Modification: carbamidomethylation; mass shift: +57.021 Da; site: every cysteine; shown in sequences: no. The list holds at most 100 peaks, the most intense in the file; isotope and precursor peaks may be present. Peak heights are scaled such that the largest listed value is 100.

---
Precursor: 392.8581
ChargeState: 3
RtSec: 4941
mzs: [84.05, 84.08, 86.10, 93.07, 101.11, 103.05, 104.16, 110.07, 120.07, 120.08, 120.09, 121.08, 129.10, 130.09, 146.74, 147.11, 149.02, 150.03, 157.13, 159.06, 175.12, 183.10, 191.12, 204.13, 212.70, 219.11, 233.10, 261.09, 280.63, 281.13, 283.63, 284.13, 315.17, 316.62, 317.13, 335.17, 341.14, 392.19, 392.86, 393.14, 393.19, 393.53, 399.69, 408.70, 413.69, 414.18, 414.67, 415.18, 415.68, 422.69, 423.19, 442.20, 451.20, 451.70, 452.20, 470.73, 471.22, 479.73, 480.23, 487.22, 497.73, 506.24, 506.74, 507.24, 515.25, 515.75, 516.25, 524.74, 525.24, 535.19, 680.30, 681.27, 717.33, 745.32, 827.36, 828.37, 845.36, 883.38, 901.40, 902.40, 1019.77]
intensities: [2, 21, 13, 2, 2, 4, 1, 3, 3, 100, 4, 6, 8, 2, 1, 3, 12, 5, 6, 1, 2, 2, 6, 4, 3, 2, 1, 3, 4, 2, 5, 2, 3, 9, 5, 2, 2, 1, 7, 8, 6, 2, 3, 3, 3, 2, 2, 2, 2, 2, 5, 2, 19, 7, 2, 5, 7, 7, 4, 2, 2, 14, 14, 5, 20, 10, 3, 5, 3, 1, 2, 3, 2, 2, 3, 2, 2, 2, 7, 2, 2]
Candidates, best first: {"KFESM[Oxidation]YVEK": "80%"}
What each peak is: immonium F (120.08), immonium K-NH3 (84.08), b7^2+ (451.20), y1-H2O (129.10), b7^2+ 13C (451.70), precursor^3+ (392.86), b7 (901.40), precursor^3+ 13C (393.19), immonium F 13C (121.08), y8^2+ (524.74), y8^2+ 13C (525.24), y1 (147.11), b7 13C (902.40), y1-NH3 (130.09), a1 (101.11), b7-H2O^2+ (442.20), y7-H2O (883.38), b7^2+ 13C2 (452.20), precursor^3+ 13C2 (393.53), immonium E-H2O (84.05)

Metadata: In terms of species, the sample is from Mus musculus. Protein digestion was performed with trypsin. Recorded with HCD fragmentation (instrument: Q Exactive HF).